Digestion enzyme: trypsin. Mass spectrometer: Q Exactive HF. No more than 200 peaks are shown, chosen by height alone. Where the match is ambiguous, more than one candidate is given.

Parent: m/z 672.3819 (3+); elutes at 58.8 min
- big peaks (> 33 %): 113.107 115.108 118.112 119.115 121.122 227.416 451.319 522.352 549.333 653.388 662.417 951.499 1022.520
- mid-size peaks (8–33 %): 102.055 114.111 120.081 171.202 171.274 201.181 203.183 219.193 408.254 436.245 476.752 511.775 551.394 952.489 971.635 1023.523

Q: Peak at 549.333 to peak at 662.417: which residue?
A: It works out to 113.084, which fits leucine or isoleucine (L/I) (residue mass 113.084).

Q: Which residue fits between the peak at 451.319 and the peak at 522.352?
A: Difference 71.033, in line with alanine (A) (residue mass 71.037).

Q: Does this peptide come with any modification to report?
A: Yes (an iTRAQ 8-plex tag on the N-terminus, carbamidomethylation on C4 and an iTRAQ 8-plex tag on K13).

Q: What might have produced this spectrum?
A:
* [+304.2054]-MLLC[+57.0215]EAVAAVMAK[+304.2054], almost certain

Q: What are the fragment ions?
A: 102.055 imm(E), 113.107 tag reporter, 114.111 tag reporter, 115.108 tag reporter, 118.112 tag reporter, 119.115 tag reporter, 121.122 tag reporter, 408.254 a1, 436.245 b1, 451.319 y1, 522.352 y2, 549.333 b2, 653.388 y3, 662.417 b3, 951.499 b5, 1022.520 b6, 1023.523 b6 isotope

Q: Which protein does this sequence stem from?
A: Arginine--tRNA ligase, cytoplasmic (RARS1, A0A452FHC1), residues 635 to 647; it is shared, with other genes numbering 4.

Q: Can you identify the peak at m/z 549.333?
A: The identity of the m/z 549.333 peak is b2: the first 2 residues (ML), charge 1+.

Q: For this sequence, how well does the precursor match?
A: The m/z should be 672.3819 in theory, so the error is 0.0 ppm.

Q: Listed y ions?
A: y1, y2 and y3.